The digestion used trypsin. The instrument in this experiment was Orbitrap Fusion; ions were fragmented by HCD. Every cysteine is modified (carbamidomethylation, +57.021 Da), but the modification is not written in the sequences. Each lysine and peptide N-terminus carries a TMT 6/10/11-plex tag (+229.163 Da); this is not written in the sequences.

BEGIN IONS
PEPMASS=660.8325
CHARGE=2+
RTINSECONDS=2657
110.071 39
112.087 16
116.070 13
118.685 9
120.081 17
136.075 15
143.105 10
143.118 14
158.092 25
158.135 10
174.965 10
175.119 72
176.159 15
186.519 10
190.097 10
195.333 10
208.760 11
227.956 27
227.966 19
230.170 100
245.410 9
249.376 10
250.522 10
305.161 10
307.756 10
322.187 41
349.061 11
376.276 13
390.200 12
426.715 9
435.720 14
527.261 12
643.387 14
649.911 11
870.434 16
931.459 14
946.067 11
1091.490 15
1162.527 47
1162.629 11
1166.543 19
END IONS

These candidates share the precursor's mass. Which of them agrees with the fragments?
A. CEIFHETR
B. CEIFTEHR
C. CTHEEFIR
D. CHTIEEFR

D (CHTIEEFR). Tally of matched b and y ions: 3 for A, 3 for B, 3 for C and 7 for D.

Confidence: almost certain
Labelled peaks:
- 175.119: y1 +R
- 322.187: y2 +F
- 931.459: y7
- 390.200: b1 +C
- 527.261: b2 +H
- 870.434: b5 +TIE
- 435.720: b5++
- 158.092: y1-NH3
- 305.161: y2-NH3
- 426.715: b5-H2O++
- 110.071: immonium H
- 112.087: immonium R-NH3
- 120.081: immonium F
- 230.170: tag ion